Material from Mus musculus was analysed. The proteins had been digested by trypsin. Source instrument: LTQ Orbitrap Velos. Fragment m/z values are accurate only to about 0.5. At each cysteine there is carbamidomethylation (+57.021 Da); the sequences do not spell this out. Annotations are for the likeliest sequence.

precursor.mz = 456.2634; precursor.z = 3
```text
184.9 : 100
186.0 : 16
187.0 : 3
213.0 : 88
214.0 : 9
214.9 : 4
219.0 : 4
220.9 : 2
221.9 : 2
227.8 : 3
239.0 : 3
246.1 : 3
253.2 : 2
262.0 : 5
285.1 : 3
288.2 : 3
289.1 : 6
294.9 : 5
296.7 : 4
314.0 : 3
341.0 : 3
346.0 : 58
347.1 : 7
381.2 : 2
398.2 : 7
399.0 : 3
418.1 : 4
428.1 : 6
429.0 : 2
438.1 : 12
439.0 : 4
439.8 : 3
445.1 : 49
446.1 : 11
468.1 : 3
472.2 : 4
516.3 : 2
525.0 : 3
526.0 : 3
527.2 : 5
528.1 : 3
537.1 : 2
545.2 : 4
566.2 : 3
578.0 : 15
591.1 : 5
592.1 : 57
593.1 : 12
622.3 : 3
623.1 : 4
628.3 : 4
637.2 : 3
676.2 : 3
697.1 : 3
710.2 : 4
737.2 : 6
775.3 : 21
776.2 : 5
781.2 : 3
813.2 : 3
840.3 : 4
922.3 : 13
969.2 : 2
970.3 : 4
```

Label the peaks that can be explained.
184.9 (a2), 213.0 (b2), 346.0 (y4), 592.1 (y6), 445.1 (y5), 775.3 (b7), 578.0 (y11^2), 922.3 (b8), 593.1 (y6 isotope), 446.1 (y5 isotope), 398.2 (b4), 289.1 (y3), 776.2 (b7 isotope), 527.2 (b5), 296.7 (y6^2), 628.3 (b6), 840.3 (y8)

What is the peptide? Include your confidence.
LVGKETFFVGAAK
ID confidence: 99%

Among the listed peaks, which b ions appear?
b2, b4, b5, b6, b7 and b8.

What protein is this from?
Fas apoptotic inhibitory molecule 1 (Faim, Q9WUD8), residues 48 to 60.

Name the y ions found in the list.
y3, y4, y5, y6, y8 and y11.

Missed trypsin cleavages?
Total missed: 1 (after K4).